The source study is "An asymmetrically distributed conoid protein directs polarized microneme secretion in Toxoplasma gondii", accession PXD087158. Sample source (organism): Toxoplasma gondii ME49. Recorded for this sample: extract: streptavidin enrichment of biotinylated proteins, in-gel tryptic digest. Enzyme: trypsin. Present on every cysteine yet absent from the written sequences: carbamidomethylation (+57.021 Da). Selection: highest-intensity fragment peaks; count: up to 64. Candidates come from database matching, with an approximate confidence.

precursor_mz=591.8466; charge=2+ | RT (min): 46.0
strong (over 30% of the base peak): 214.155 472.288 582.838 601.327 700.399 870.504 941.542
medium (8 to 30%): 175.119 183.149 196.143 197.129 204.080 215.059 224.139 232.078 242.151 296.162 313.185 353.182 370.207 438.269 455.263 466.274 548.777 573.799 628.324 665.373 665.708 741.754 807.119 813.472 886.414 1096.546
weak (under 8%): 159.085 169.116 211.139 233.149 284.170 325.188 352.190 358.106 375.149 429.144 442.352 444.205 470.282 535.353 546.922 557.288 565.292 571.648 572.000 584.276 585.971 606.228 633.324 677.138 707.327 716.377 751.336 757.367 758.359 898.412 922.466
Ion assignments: 175.119 (y1), 472.288 (y4), 601.327 (y5), 700.399 (y6), 870.504 (y8), 941.542 (y9), 242.151 (b2), 313.185 (b3), 370.207 (b4), 455.263 (y4-17), 224.139 (b2-18), 296.162 (b3-17), 353.182 (b4-17), 214.155 (a2), 582.838 (precursor-18^2+)
Candidate: QLAGIVEPLSR (confidence 99%)
Modifications: none
Elemental formula: C52H91N15O16
Theoretical neutral mass: 1181.6768 Da
Explained intensity: 55%
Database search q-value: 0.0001
Protein match: Uncharacterized protein (TGME49_297340, S8F8B7)
Protein positions: 986-996
Species: Toxoplasma gondii
Measured neutral mass: 1181.679 Da
Order not fixed by the main ion series: Q1-L2, P8-S10